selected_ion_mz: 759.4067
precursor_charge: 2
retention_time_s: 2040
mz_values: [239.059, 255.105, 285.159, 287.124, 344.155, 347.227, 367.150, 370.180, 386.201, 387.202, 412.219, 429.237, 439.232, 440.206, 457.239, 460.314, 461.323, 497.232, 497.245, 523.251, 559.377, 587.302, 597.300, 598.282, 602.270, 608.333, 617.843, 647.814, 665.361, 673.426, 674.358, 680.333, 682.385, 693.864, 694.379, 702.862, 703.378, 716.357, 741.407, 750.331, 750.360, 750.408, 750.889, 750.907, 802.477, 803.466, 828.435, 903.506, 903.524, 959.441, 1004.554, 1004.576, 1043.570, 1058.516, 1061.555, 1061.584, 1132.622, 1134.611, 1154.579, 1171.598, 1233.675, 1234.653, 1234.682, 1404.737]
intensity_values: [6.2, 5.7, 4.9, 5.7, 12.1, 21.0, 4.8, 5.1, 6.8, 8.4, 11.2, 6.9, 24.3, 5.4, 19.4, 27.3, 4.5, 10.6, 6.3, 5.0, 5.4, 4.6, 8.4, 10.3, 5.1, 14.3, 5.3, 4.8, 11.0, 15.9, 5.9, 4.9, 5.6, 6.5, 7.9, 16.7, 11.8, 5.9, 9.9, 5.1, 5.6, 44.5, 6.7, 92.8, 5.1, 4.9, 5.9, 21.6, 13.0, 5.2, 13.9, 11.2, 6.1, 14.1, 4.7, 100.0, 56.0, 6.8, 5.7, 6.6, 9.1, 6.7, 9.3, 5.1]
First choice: IGNTAGTTENVILSK, 99%
Modified residues: none | Calculated monoisotopic mass: 1516.8097 Da | Precursor error: -7.1 ppm | Share of listed intensity explained: 76% | Cleavages seen: 12 of 14 | Protein match: ATP citrate synthase (NEF87_000072, A0ABY6HJT3) | Protein's organism: Candidatus Lokiarchaeum | Neutral mass: 1516.799 Da | Residues the ladder does not order: L13-K15
Peak assignments: {"b3": 285.159, "internal GNTA": 344.155, "y3": 347.227, "b4": 386.201, "b5-H2O": 439.232, "b5-NH3": 440.206, "b5": 457.239, "y4": 460.314, "b6-NH3": 497.232, "y5": 559.377, "b7-H2O": 597.300, "b7-NH3": 598.282, "y12-H2O 2+": 608.333, "y13-H2O 2+": 665.361, "y6": 673.426, "y13 2+": 674.358, "y14-H2O 2+": 693.864, "y14 2+": 702.862, "b8": 716.357, "precursor-H2O 2+": 750.408, "precursor-NH3 2+": 750.907, "y7": 802.477, "y8": 903.506, "b10": 959.441, "y9": 1004.554, "y10-H2O": 1043.570, "b11": 1058.516, "y10": 1061.584, "y11": 1132.622, "b12-NH3": 1154.579, "b12": 1171.598, "y12": 1233.675, "y12 M+1": 1234.682, "y14": 1404.737}

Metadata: Derived from Candidatus Lokiarchaeum ossiferum. Recorded for this sample: material: formaldehyde-crosslinked cell lysate; treatment: anti-Lokiactin antibody pull-down; extract: immunoprecipitation, on-bead digest. The protease here was trypsin. Note that the instrument was timsTOF HT.